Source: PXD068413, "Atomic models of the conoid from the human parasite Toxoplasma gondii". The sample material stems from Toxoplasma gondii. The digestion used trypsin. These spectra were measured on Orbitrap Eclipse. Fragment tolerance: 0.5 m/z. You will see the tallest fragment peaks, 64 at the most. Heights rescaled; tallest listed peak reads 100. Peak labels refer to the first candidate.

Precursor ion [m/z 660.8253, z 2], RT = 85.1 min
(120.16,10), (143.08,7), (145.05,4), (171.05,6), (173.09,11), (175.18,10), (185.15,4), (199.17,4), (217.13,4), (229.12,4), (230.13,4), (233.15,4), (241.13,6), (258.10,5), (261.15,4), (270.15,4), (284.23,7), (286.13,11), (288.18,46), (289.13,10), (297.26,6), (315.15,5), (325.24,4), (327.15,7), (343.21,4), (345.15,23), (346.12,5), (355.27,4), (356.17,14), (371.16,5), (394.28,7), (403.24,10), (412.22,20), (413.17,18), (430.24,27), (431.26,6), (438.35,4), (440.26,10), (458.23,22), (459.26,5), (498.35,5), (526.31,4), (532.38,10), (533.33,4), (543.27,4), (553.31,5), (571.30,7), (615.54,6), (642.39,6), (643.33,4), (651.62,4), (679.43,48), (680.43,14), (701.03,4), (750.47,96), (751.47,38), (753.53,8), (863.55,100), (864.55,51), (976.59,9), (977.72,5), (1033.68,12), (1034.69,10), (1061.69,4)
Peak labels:
* 175.18 = y1
* 403.24 = y3
* 532.38 = y4
* 679.43 = y5
* 750.47 = y6
* 863.55 = y7
* 976.59 = y8
* 1033.68 = y9
* 173.09 = b2
* 345.15 = b4
* 458.23 = b5
* 571.30 = b6
* 642.39 = b7
* 270.15 = b3-H2O
* 327.15 = b4-H2O
* 440.26 = b5-H2O
* 553.31 = b6-H2O
* 145.05 = a2
* 430.24 = a5
* 288.18 = b3 or y2
* 120.16 = imm F
* 459.26 = b5 13C
* 533.33 = y4 13C
* 680.43 = y5 13C
* 751.47 = y6 13C
* 864.55 = y7 13C
* 977.72 = y8 13C
Plausible peptides:
- DGDGLLAFEDLR, near certain, 99%
Elemental formula: C57H89N15O21
Precursor error: +0.2 ppm
Backbone bonds with an ion: 9 of 11
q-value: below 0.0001
Source protein: non-specific serine/threonine protein kinase (CDPK6, S8EQY1)
Residues: 941-952
Precursor neutral mass: 1319.636 Da